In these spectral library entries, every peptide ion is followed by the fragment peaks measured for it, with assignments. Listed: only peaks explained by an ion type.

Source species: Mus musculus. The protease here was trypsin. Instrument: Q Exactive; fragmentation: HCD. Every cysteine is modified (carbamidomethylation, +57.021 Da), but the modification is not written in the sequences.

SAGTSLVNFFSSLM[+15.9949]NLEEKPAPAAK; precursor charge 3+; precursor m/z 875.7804
1005.507:1000 (y18++)
1055.042:621 (y19++)
554.333:611 (y6)
948.480:471 (y17++)
499.252:399 (b6-H2O)
386.239:388 (y4)
1155.096:333 (y21++)
973.503:309 (y18-CH4SO++)
940.503:304 (y9)
757.897:291 (y14++)
1314.667:168 (y12)
1205.603:166 (y22++)
801.409:160 (y15++)
996.985:141 (y18-NH3++)
386.169:138 (b5-H2O)
1250.669:135 (y12-CH4SO)
216.098:132 (b3)
299.137:131 (b4-H2O)
712.374:117 (b8-H2O)
317.147:116 (b4)
1111.579:112 (y20++)
1167.631:111 (y11)
Reliability: secure